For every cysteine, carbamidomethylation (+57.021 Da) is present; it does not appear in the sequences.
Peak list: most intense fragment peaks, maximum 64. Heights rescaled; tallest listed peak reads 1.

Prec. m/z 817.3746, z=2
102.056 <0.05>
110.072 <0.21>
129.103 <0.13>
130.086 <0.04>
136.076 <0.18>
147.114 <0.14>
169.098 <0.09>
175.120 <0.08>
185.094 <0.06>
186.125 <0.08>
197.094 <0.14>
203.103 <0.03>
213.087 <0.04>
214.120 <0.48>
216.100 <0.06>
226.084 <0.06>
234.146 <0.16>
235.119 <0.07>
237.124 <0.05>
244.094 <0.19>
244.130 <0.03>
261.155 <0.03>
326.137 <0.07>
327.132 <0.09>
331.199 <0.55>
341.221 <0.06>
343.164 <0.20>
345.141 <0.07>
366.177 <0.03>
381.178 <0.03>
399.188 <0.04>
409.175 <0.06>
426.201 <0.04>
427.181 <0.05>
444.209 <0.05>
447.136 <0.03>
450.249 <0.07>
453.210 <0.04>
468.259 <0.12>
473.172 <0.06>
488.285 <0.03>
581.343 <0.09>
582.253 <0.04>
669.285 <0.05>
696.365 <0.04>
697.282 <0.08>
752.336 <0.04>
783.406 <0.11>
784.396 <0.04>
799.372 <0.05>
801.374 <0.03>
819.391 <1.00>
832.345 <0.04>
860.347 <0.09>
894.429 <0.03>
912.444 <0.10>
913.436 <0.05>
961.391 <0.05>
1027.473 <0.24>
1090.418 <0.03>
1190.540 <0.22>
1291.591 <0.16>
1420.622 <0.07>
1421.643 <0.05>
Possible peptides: {"VNETYDESDLHPSK": "confident"}
Modified residues: none
Calculated monoisotopic mass: 1632.7267 Da
Precursor error: +4.8 ppm
Share of listed intensity explained: 66%
Cleavages seen: 12 of 13
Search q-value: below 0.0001
Protein's organism: Candida albicans
Stretches of unproven order: V1-N2
Ions assigned: 331.199 y3 | 214.120 b2 | 1027.473 y9 | 1190.540 y10 | 110.072 immonium H | 343.164 b3 | 244.094 internal-NE | 136.076 immonium Y | 234.146 y2 | 1291.591 y11 | 197.094 b2-NH3 | 147.114 y1 | 129.103 y1-H2O | 468.259 y4 | 783.406 y7 | 912.444 y8 | 327.132 internal-NET-H2O | 581.343 y5 | 186.125 a2 | 326.137 b3-NH3 | 1420.622 y12 | 345.141 internal-NET | 450.249 y4-H2O | 235.119 internal-HP | 216.100 internal-NE-CO | 226.084 internal-NE-H2O | 185.094 internal-PS | 427.181 b4-NH3 | 444.209 b4 | 102.056 immonium E | 426.201 b4-H2O | 453.210 internal-SDLH | 130.086 y1-NH3 | 696.365 y6 | 366.177 internal-DLH | 894.429 y8-H2O | 447.136 internal-DESD

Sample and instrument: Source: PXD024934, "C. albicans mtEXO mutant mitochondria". The sample originates from Candida albicans. Sample conditions: material: isolated mitochondria; extract: FASP trypsin digest. Digested with trypsin. Precursors were fragmented using HCD; instrument: LTQ Orbitrap Elite.